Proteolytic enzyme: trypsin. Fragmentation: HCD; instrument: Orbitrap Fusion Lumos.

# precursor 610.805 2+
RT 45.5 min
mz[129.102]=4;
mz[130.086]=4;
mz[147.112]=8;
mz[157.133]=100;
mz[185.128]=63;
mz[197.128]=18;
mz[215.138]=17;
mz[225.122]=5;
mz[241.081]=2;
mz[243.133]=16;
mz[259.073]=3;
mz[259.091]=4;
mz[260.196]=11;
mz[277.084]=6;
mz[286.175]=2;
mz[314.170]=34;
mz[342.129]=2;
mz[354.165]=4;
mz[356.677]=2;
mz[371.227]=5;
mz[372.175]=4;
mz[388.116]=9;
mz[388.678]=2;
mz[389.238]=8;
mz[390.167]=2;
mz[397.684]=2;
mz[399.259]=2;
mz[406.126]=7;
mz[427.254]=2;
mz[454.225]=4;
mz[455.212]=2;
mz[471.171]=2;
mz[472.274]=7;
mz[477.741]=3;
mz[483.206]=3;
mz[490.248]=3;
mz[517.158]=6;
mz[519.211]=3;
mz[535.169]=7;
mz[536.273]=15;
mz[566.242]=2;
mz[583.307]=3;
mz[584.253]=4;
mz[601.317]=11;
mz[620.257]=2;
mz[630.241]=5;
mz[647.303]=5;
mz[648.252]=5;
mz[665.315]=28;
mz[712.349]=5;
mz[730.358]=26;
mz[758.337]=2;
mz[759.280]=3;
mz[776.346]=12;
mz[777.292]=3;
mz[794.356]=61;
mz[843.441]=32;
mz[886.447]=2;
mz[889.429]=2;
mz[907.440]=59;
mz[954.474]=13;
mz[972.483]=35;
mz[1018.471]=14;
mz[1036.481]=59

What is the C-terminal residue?
It is lysine (K).

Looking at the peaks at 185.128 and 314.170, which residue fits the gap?
The observed gap, 129.042, agrees with the residue mass of glutamate (E), 129.043.

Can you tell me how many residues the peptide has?
The peptide has 10 residues.

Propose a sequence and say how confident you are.
  ALEIEEM(+15.99)Q(+0.98)LK | 99%

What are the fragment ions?
157.133	a2
185.128	b2
794.356	y6
1036.481	y8
907.440	y7
972.483	y8-CH4SO
314.170	b3
843.441	y7-CH4SO
665.315	y5
730.358	y6-CH4SO
215.138	internal-LE-CO
243.133	internal-LE
536.273	y4
1018.471	y8-H2O
776.346	y6-H2O
260.196	y2
601.317	y5-CH4SO
388.116	internal-EEM(+15.99)-H2O
147.112	y1
389.238	y3
406.126	internal-EEM(+15.99)
472.274	y4-CH4SO
535.169	internal-EEM(+15.99)Q(+0.98)
277.084	internal-EM(+15.99)
647.303	y5-H2O
225.122	internal-LE-H2O
371.227	y3-H2O
130.086	y1-NH3
372.175	internal-EIE
454.225	y7++
129.102	y1-H2O
259.091	internal-EE
354.165	internal-EIE-H2O
519.211	internal-IEEM(+15.99)
259.073	internal-EM(+15.99)-H2O
427.254	b4
390.167	internal-M(+15.99)Q(+0.98)L
397.684	y6++
286.175	a3
399.259	a4
388.678	y6-H2O++
241.081	internal-EE-H2O
889.429	y7-H2O

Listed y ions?
y1, y2, y3, y4, y5, y6, y7 and y8.